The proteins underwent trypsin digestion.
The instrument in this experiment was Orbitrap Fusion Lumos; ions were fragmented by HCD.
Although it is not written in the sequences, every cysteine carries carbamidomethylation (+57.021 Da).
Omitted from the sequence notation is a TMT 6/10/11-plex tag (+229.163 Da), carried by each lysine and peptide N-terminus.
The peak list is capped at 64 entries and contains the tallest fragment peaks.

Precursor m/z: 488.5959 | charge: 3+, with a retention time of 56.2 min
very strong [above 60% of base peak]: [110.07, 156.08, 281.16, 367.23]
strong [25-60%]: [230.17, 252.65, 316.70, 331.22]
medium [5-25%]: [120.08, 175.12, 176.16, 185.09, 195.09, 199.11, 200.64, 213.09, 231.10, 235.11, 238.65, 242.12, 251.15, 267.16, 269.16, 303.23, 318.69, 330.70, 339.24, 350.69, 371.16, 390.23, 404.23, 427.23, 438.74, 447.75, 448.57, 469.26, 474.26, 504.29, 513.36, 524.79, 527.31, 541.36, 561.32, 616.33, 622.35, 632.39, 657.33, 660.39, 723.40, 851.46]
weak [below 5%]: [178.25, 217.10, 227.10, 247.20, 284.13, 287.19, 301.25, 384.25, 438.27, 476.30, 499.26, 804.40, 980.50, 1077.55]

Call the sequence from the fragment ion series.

The precursor ion at m/z 488.5959 carries charge 3+, so its neutral mass is 1462.766 Da.

Take water plus a proton (19.018) as the start and read the y series from the C-terminus:
y1 156.08: +137.06 = H
y2 269.16: +113.08 = L/I
y4 499.26: +230.10 = maybe E + T, or M + V; order not shown
y6 657.33: +158.07 = maybe A + S, or G + T; order not shown
y7 804.40: +147.07 = F
From: last y ion; to: whole peptide (MH+); difference: 659.37 = a stretch of undetermined residues

Take a proton (1.007) as the start and read the b series from the N-terminus:
b1 367.23: +366.22 = H with the terminal +229.16
b2 504.29: +137.06 = H
b3 561.32: +57.03 = G
b4 660.39: +99.07 = V

These steps get as far as HHGVF[gap 158.07][gap 230.10]LH, leaving the gaps open. Mass does not tell L from I, so L stands for either.

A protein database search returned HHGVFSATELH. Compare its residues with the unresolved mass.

158.07: SA, 158.069 by calculation
230.10: TE, 230.090 by calculation
Its calculated mass is 1462.752 Da, and the precursor gives 1462.766.

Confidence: confident
Identified fragments: {"imm H": 110.07, "imm F": 120.08, "y1": 156.08, "int(HG)": 195.09, "int(TE-18)": 213.09, "int(FS-18)": 217.10, "intact tag": 230.17, "int(TE)": 231.10, "int(FS)": 235.11, "y2-18": 251.15, "b2^2": 252.65, "y2": 269.16, "b3^2": 281.16, "b4^2": 330.70, "a1": 339.24, "b1": 367.23, "b5^2": 404.23, "b6-18^2": 438.74, "b6^2": 447.75, "b7-18^2": 474.26, "a2": 476.30, "y4": 499.26, "b2": 504.29, "b8-18^2": 524.79, "b3": 561.32, "a4": 632.39, "y6": 657.33, "b4": 660.39, "y7": 804.40}